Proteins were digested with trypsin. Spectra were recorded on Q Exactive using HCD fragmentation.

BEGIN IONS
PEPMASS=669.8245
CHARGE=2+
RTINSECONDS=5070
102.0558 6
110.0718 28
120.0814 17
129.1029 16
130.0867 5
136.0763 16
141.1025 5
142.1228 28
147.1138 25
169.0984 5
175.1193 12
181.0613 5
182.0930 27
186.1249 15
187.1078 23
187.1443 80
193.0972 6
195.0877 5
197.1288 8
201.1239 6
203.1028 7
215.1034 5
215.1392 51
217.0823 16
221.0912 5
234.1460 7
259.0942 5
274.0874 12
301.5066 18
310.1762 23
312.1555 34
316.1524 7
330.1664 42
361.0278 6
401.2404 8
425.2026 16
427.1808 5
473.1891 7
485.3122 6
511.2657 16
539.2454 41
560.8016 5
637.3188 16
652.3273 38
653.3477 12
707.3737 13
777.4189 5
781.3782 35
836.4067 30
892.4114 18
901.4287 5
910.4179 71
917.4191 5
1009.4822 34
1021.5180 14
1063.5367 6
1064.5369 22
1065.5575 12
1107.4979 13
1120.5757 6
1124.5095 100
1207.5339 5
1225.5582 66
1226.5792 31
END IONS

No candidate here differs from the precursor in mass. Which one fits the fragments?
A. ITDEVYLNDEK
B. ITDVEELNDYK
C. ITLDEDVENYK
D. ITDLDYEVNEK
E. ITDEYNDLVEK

ITDVEELNDYK, choice B. Per candidate, the matched b and y ions number 7 for A, 12 for B, 6 for C, 7 for D and 6 for E.

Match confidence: 0.99
Annotation:
102.0558 E immonium
129.1029 y1-18
130.0867 y1-17
136.0763 Y immonium
147.1138 y1
187.1078 int. DV-28
187.1443 a2
197.1288 b2-18
215.1034 int. DV
215.1392 b2
217.0823 int. TD
259.0942 int. EE
310.1762 y2
312.1555 b3-18
316.1524 int. TDV
330.1664 b3
425.2026 y3
473.1891 int. DVEE
539.2454 y4
652.3273 y5
781.3782 y6
892.4114 y7-18
910.4179 y7
1009.4822 y8
1124.5095 y9
1225.5582 y10